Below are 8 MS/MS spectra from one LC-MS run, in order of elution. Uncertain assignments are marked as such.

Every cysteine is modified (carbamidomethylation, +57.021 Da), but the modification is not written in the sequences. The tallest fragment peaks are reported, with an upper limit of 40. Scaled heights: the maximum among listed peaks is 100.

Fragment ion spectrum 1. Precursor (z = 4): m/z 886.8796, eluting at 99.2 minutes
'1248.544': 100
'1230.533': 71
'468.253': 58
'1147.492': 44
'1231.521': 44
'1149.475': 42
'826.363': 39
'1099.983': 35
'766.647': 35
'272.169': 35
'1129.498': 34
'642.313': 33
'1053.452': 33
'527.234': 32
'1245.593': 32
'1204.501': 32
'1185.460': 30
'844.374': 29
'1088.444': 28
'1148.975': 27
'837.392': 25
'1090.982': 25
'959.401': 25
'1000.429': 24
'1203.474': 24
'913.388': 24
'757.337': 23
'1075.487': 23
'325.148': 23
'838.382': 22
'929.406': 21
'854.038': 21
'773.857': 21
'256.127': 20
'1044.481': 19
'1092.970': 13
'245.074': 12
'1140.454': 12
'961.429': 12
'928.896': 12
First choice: GEGSSSLHASSFTPGTS[+79.9663]PTSVSSLDEDSDSSPSHK 25% or GEGSSSLHASSFTPGTSPTS[+79.9663]VSSLDEDSDSSPSHK 25% or GEGSSSLHASSFTPGTSPTSVS[+79.9663]SLDEDSDSSPSHK 15% or GEGSSSLHASSFTPGTSPT[+79.9663]SVSSLDEDSDSSPSHK 10% or something else 25%
Peak identities for the first candidate:
'1248.544': 100 [b13]
'1230.533': 71 [b13-H2O]
'468.253': 58 [y4]
'1147.492': 44 [b12]
'1231.521': 44 [?]
'1149.475': 42 [y22²⁺ iso1]
'826.363': 39 [b9]
'1099.983': 35 [y22-H3PO4²⁺]
'766.647': 35 [?]
'272.169': 35 [?]
'1129.498': 34 [b12-H2O]
'642.313': 33 [y6]
'1053.452': 33 [?]
'527.234': 32 [?]
'1245.593': 32 [?]
'1204.501': 32 [?]
'1185.460': 30 [y11-H2O]
'844.374': 29 [y8]
'1088.444': 28 [y10]
'1148.975': 27 [y22²⁺]
'837.392': 25 [?]
'1090.982': 25 [?]
'959.401': 25 [y9]
'1000.429': 24 [b11]
'1203.474': 24 [y11]
'913.388': 24 [b10]
'757.337': 23 [y7]
'1075.487': 23 [?]
'325.148': 23 [?]
'838.382': 22 [?]
'929.406': 21 [b20-H3PO4²⁺]
'854.038': 21 [?]
'773.857': 21 [?]
'256.127': 20 [int(TPG)]
'1044.481': 19 [?]
'1092.970': 13 [?]
'245.074': 12 [int(DE)]
'1140.454': 12 [y22-NH3²⁺]
'961.429': 12 [?]
'928.896': 12 [y18-H2O²⁺]

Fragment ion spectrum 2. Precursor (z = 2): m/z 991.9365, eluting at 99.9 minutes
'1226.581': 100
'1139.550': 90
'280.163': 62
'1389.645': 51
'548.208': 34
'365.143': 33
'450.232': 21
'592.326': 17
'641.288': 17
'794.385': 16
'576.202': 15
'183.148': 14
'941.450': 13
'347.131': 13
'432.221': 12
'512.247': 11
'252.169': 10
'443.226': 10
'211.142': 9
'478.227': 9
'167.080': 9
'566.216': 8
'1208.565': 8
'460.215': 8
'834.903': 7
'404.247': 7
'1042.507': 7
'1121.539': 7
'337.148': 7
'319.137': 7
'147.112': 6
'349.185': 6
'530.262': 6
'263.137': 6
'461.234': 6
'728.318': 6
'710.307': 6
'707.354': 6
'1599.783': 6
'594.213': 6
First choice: ESS[+79.9663]PLYSPTFSDSTSAVK 95%
Calculated mass: 1981.8558 Da; Matched intensity: 58%; Bonds covered: 11 of 17; Stretches of unproven order: E1-S3, P4-L5, S13-T14, S15-V17
Peak identities:
'1226.581': 100 [y12]
'1139.550': 90 [y11]
'280.163': 62 [?]
'1389.645': 51 [y13]
'548.208': 34 [?]
'365.143': 33 [?]
'450.232': 21 [?]
'592.326': 17 [y6]
'641.288': 17 [?]
'794.385': 16 [y8]
'576.202': 15 [b5-H2O]
'183.148': 14 [int(PL-CO)]
'941.450': 13 [y9]
'347.131': 13 [?]
'432.221': 12 [?]
'512.247': 11 [?]
'252.169': 10 [?]
'443.226': 10 [?]
'211.142': 9 [int(PL)]
'478.227': 9 [?]
'167.080': 9 [?]
'566.216': 8 [a5]
'1208.565': 8 [y12-H2O]
'460.215': 8 [?]
'834.903': 7 [y16-H3PO4²⁺]
'404.247': 7 [y4]
'1042.507': 7 [y10]
'1121.539': 7 [y11-H2O]
'337.148': 7 [?]
'319.137': 7 [?]
'147.112': 6 [y1]
'349.185': 6 [?]
'530.262': 6 [?]
'263.137': 6 [?]
'461.234': 6 [int(PLYS)]
'728.318': 6 [?]
'710.307': 6 [?]
'707.354': 6 [y7]
'1599.783': 6 [y15]
'594.213': 6 [b5]

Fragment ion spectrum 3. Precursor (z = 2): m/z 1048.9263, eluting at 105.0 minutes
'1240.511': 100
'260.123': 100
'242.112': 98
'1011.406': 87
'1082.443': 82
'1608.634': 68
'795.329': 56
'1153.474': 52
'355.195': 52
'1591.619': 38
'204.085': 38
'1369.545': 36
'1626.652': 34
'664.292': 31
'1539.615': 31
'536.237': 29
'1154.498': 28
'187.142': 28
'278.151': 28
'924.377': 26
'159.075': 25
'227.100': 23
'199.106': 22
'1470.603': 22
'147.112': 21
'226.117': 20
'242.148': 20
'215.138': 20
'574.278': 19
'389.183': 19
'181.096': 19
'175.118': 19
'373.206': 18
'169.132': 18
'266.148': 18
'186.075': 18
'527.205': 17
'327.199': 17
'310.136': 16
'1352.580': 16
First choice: SATLSS[+79.9663]TESAASEMQEEMK 50% or SATLS[+79.9663]STESAASEMQEEMK 45%
Peak identities for the first candidate:
'1240.511': 100 [y11]
'260.123': 100 [b3]
'242.112': 98 [b3-H2O]
'1011.406': 87 [y8]
'1082.443': 82 [y9]
'1608.634': 68 [?]
'795.329': 56 [y6]
'1153.474': 52 [y10]
'355.195': 52 [b4-H2O]
'1591.619': 38 [?]
'204.085': 38 [?]
'1369.545': 36 [y12]
'1626.652': 34 [y15-H3PO4]
'664.292': 31 [y5]
'1539.615': 31 [y14-H3PO4]
'536.237': 29 [y4]
'1154.498': 28 [?]
'187.142': 28 [int(TL-CO)]
'278.151': 28 [y2]
'924.377': 26 [y7]
'159.075': 25 [b2]
'227.100': 23 [?]
'199.106': 22 [?]
'1470.603': 22 [y13]
'147.112': 21 [y1]
'226.117': 20 [?]
'242.148': 20 [?]
'215.138': 20 [int(TL)]
'574.278': 19 [?]
'389.183': 19 [y3-H2O]
'181.096': 19 [?]
'175.118': 19 [?]
'373.206': 18 [b4]
'169.132': 18 [?]
'266.148': 18 [?]
'186.075': 18 [?]
'527.205': 17 [?]
'327.199': 17 [?]
'310.136': 16 [?]
'1352.580': 16 [?]

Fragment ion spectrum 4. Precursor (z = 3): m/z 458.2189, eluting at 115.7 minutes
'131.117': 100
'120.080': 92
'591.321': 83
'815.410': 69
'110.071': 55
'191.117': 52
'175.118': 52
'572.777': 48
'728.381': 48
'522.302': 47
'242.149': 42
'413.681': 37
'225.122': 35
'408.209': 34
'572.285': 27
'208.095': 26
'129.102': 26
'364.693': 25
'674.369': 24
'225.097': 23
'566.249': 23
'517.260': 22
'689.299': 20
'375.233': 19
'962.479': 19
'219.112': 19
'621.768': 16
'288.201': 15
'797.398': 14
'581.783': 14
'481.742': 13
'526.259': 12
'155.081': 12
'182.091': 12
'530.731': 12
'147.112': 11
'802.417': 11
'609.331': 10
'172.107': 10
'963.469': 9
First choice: LQAFSHS[+79.9663]FSIR 99%
Calculated mass: 1371.6337 Da; Matched intensity: 70%; Bonds covered: 8 of 10; Stretches of unproven order: L1-Q2, F4-S5
Peak identities:
'131.117': 100 [?]
'120.080': 92 [Imm-F]
'591.321': 83 [y5-H3PO4]
'815.410': 69 [y7-H3PO4]
'110.071': 55 [Imm-H]
'191.117': 52 [int(AF-CO)]
'175.118': 52 [y1]
'572.777': 48 [?]
'728.381': 48 [y6-H3PO4]
'522.302': 47 [y4]
'242.149': 42 [b2]
'413.681': 37 [y6²⁺]
'225.122': 35 [b2-NH3]
'408.209': 34 [y7-H3PO4²⁺]
'572.285': 27 [?]
'208.095': 26 [?]
'129.102': 26 [?]
'364.693': 25 [y6-H3PO4²⁺]
'674.369': 24 [?]
'225.097': 23 [int(SH)]
'566.249': 23 [y9²⁺]
'517.260': 22 [y9-H3PO4²⁺]
'689.299': 20 [y5]
'375.233': 19 [y3]
'962.479': 19 [y8-H3PO4]
'219.112': 19 [int(AF)]
'621.768': 16 [y10-NH3²⁺]
'288.201': 15 [y2]
'797.398': 14 [?]
'581.783': 14 [?]
'481.742': 13 [y8-H3PO4²⁺]
'526.259': 12 [?]
'155.081': 12 [?]
'182.091': 12 [?]
'530.731': 12 [y8²⁺]
'147.112': 11 [?]
'802.417': 11 [?]
'609.331': 10 [?]
'172.107': 10 [?]
'963.469': 9 [?]

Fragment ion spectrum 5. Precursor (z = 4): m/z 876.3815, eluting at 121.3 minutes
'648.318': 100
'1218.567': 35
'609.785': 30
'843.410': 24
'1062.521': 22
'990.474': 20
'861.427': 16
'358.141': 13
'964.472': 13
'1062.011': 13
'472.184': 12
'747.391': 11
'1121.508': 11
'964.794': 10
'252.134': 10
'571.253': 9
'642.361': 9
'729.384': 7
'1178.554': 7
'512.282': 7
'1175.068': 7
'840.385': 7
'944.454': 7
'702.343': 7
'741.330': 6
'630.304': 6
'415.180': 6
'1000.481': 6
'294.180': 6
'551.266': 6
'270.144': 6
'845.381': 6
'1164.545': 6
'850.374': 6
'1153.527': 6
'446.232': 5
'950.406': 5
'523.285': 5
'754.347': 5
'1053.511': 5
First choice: GGDS[+79.9663]PDSS[+79.9663]PEEQKSVIEIPTAPMENVPSTESK 25% or GGDS[+79.9663]PDSSPEEQKS[+79.9663]VIEIPTAPMENVPSTESK 5% or GGDSPDSS[+79.9663]PEEQKS[+79.9663]VIEIPTAPMENVPSTESK 5% or GGDS[+79.9663]PDS[+79.9663]SPEEQKSVIEIPTAPMENVPSTESK 5% or something else 60%
Peak identities for the first candidate:
'648.318': 100 [y6]
'1218.567': 35 [y11]
'609.785': 30 [y11²⁺]
'843.410': 24 [y8-H2O]
'1062.521': 22 [?]
'990.474': 20 [y9]
'861.427': 16 [y8]
'358.141': 13 [int(PME)]
'964.472': 13 [?]
'1062.011': 13 [?]
'472.184': 12 [int(PMEN)]
'747.391': 11 [y7]
'1121.508': 11 [y10]
'964.794': 10 [?]
'252.134': 10 [int(PTA-H2O)]
'571.253': 9 [int(PMENV)]
'642.361': 9 [?]
'729.384': 7 [y7-H2O]
'1178.554': 7 [?]
'512.282': 7 [?]
'1175.068': 7 [?]
'840.385': 7 [?]
'944.454': 7 [?]
'702.343': 7 [?]
'741.330': 6 [?]
'630.304': 6 [y6-H2O]
'415.180': 6 [int(PSTE)]
'1000.481': 6 [?]
'294.180': 6 [?]
'551.266': 6 [y5]
'270.144': 6 [int(PTA)]
'845.381': 6 [?]
'1164.545': 6 [?]
'850.374': 6 [?]
'1153.527': 6 [?]
'446.232': 5 [?]
'950.406': 5 [?]
'523.285': 5 [?]
'754.347': 5 [?]
'1053.511': 5 [?]

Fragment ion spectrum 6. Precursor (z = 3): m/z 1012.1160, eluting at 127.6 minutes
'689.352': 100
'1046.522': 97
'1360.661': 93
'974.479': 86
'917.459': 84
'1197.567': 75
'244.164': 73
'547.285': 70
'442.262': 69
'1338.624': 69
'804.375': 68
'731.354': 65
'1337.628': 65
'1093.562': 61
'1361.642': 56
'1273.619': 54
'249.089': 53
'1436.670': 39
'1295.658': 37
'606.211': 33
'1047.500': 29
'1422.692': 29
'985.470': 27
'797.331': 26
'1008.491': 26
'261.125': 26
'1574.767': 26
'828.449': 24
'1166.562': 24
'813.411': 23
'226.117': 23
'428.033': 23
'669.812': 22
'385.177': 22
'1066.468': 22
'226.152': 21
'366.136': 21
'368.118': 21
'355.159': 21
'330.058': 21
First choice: M[+15.9949]TNNEDSLS[+79.9663]PTSSTLSNLELDAAEKDR 55% or M[+15.9949]TNNEDSLSPTSS[+79.9663]TLSNLELDAAEKDR 15% or M[+15.9949]TNNEDSLSPTS[+79.9663]STLSNLELDAAEKDR 10% or M[+15.9949]TNNEDSLSPT[+79.9663]SSTLSNLELDAAEKDR 10% or something else 10%
Peak identities for the first candidate:
'689.352': 100 [y6]
'1046.522': 97 [y9]
'1360.661': 93 [y12]
'974.479': 86 [?]
'917.459': 84 [y8]
'1197.567': 75 [?]
'244.164': 73 [?]
'547.285': 70 [y4]
'442.262': 69 [?]
'1338.624': 69 [?]
'804.375': 68 [y7]
'731.354': 65 [?]
'1337.628': 65 [?]
'1093.562': 61 [?]
'1361.642': 56 [?]
'1273.619': 54 [y11]
'249.089': 53 [b2]
'1436.670': 39 [?]
'1295.658': 37 [?]
'606.211': 33 [b5]
'1047.500': 29 [?]
'1422.692': 29 [?]
'985.470': 27 [?]
'797.331': 26 [?]
'1008.491': 26 [y19-H3PO4²⁺]
'261.125': 26 [?]
'1574.767': 26 [y14]
'828.449': 24 [?]
'1166.562': 24 [?]
'813.411': 23 [?]
'226.117': 23 [?]
'428.033': 23 [?]
'669.812': 22 [?]
'385.177': 22 [?]
'1066.468': 22 [?]
'226.152': 21 [?]
'366.136': 21 [?]
'368.118': 21 [int(SLS[+79.9663])]
'355.159': 21 [?]
'330.058': 21 [?]

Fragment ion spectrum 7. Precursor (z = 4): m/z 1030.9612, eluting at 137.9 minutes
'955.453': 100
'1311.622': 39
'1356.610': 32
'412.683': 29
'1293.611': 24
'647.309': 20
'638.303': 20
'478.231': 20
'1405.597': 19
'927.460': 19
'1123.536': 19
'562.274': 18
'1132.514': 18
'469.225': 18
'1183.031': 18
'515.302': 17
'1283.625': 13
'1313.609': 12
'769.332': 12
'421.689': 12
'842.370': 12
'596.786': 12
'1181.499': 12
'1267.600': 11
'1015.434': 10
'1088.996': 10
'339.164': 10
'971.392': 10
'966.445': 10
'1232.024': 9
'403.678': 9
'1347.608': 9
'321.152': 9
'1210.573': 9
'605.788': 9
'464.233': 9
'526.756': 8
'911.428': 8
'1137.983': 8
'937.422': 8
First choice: SRGEHSSTLPASTPSYTSGTSPTSLSSLEEDSDSS[+79.9663]PSRR 70% or SRGEHSSTLPASTPSYTSGTSPTSLSSLEEDSDS[+79.9663]SPSRR 10% or something else 20%
Peak identities for the first candidate:
'955.453': 100 [b9]
'1311.622': 39 [b13]
'1356.610': 32 [y26-H3PO4²⁺]
'412.683': 29 [b8-H2O²⁺]
'1293.611': 24 [b13-H2O]
'647.309': 20 [b13-H2O²⁺]
'638.303': 20 [?]
'478.231': 20 [b9²⁺]
'1405.597': 19 [y26²⁺]
'927.460': 19 [a9]
'1123.536': 19 [b11]
'562.274': 18 [b11²⁺]
'1132.514': 18 [y22-H3PO4²⁺]
'469.225': 18 [b9-H2O²⁺]
'1183.031': 18 [y23-H3PO4²⁺]
'515.302': 17 [y4]
'1283.625': 13 [a13]
'1313.609': 12 [?]
'769.332': 12 [y6]
'421.689': 12 [b8²⁺]
'842.370': 12 [b8]
'596.786': 12 [b12-H2O²⁺]
'1181.499': 12 [y22²⁺]
'1267.600': 11 [?]
'1015.434': 10 [y18²⁺]
'1088.996': 10 [y21-H3PO4²⁺]
'339.164': 10 [?]
'971.392': 10 [y8]
'966.445': 10 [y18-H3PO4²⁺]
'1232.024': 9 [y23²⁺]
'403.678': 9 [?]
'1347.608': 9 [?]
'321.152': 9 [?]
'1210.573': 9 [b12]
'605.788': 9 [b12²⁺]
'464.233': 9 [?]
'526.756': 8 [b10²⁺]
'911.428': 8 [?]
'1137.983': 8 [y21²⁺]
'937.422': 8 [?]

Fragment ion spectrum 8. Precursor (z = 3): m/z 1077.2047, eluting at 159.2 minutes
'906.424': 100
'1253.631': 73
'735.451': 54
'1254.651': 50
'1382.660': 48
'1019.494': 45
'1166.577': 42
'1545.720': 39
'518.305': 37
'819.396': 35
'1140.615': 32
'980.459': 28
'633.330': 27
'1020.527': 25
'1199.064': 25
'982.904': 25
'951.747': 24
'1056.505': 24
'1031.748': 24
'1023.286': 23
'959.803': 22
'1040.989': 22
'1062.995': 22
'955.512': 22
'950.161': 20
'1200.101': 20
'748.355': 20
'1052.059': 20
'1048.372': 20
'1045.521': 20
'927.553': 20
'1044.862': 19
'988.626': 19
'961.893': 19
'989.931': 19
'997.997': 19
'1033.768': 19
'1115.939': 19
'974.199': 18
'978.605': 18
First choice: VLS[+79.9663]PLRSPPLIGSESAYESFLSADDKASGR 45% or VLSPLRS[+79.9663]PPLIGSESAYESFLSADDKASGR 40%
Peak identities for the first candidate:
'906.424': 100 [y9]
'1253.631': 73 [?]
'735.451': 54 [b7-H3PO4]
'1254.651': 50 [?]
'1382.660': 48 [y13]
'1019.494': 45 [y10]
'1166.577': 42 [y11]
'1545.720': 39 [y14]
'518.305': 37 [y5]
'819.396': 35 [y8]
'1140.615': 32 [b10]
'980.459': 28 [b18-NH3²⁺]
'633.330': 27 [y6]
'1020.527': 25 [?]
'1199.064': 25 [y23²⁺]
'982.904': 25 [?]
'951.747': 24 [?]
'1056.505': 24 [?]
'1031.748': 24 [?]
'1023.286': 23 [?]
'959.803': 22 [?]
'1040.989': 22 [?]
'1062.995': 22 [?]
'955.512': 22 [?]
'950.161': 20 [?]
'1200.101': 20 [?]
'748.355': 20 [y7]
'1052.059': 20 [?]
'1048.372': 20 [?]
'1045.521': 20 [?]
'927.553': 20 [?]
'1044.862': 19 [?]
'988.626': 19 [?]
'961.893': 19 [?]
'989.931': 19 [?]
'997.997': 19 [?]
'1033.768': 19 [?]
'1115.939': 19 [?]
'974.199': 18 [?]
'978.605': 18 [?]

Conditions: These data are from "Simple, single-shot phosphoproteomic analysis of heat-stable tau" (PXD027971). Species in the dataset: Macaca mulatta and Rattus norvegicus. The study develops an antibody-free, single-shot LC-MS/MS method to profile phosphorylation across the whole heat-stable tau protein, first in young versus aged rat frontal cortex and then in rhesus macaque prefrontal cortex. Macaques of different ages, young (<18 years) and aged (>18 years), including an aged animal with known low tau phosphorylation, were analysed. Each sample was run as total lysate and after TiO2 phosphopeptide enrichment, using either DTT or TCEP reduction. Sample conditions: material: dorsolateral prefrontal cortex; time: 15.5 years of age; age group: young; extract: heat-stable fraction, TiO2 phosphopeptide enrichment. Proteolytic enzyme: trypsin. These spectra were measured on Q Exactive.